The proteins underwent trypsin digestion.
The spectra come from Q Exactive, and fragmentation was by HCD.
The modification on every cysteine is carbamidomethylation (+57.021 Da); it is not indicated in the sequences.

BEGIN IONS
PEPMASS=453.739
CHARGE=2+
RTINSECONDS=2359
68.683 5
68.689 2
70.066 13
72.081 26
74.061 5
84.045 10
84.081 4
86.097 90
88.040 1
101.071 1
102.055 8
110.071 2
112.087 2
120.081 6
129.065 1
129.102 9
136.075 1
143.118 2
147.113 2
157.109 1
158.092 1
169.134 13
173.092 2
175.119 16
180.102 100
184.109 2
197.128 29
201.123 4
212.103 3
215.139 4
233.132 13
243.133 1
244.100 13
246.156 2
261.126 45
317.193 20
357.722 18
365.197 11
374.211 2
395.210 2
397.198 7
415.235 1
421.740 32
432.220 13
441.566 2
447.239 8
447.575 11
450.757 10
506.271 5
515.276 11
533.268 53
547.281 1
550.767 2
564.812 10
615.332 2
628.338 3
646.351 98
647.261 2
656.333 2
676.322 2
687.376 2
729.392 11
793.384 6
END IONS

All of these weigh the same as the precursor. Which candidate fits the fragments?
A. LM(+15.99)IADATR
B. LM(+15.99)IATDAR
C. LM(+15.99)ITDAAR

C = LM(+15.99)ITDAAR. Count of matched b and y ions: 7 for A, 8 for B and 10 for C.

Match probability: 0.99
Fragment annotation: {"74.061": "T immonium", "86.097": "L/I immonium", "88.040": "D immonium", "112.087": "R-NH3 immonium", "157.109": "y1-H2O", "158.092": "y1-NH3", "175.119": "y1", "197.128": "b2-CH4SO", "215.139": "internal IT", "233.132": "a2", "246.156": "y2", "261.126": "b2", "317.193": "y3", "365.197": "y7-CH4SO++", "374.211": "b3", "397.198": "y7++", "421.740": "precursor-CH4SO++", "432.220": "y4", "533.268": "y5", "628.338": "y6-H2O", "646.351": "y6", "729.392": "y7-CH4SO", "793.384": "y7"}